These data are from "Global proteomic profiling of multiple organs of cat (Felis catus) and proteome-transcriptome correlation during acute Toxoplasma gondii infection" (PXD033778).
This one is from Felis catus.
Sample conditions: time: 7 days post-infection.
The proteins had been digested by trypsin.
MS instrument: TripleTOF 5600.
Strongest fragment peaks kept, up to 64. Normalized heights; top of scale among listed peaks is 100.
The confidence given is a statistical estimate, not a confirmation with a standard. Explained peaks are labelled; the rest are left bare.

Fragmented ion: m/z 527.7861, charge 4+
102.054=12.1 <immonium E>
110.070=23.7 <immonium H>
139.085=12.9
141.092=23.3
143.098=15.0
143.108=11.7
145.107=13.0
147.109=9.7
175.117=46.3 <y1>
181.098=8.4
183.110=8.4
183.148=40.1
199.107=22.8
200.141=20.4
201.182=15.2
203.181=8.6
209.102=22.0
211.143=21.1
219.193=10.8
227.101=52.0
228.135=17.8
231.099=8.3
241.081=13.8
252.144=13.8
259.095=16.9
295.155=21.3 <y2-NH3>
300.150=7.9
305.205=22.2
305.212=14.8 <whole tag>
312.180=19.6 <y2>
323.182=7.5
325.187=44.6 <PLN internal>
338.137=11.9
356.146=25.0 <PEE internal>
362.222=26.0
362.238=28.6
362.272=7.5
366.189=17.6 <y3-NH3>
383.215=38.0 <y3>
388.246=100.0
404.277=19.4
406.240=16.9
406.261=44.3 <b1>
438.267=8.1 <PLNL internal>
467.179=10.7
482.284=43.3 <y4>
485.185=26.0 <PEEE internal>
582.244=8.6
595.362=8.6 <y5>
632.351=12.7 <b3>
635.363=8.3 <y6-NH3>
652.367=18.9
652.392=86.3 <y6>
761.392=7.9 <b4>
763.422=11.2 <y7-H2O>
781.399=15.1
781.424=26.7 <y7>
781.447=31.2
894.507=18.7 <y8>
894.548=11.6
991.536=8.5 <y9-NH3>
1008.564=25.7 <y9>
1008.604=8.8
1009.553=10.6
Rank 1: (itraq8)-TPEEEPLNLEGLVAHR
ID confidence: confident, 99%
Precursor error: -3.0 ppm
Cleavages seen: 12 of 15
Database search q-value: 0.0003
Protein's organism: Felis catus
Observed mass: 2107.115 Da
Residues whose order the peaks leave open: P2-E3, E5-L7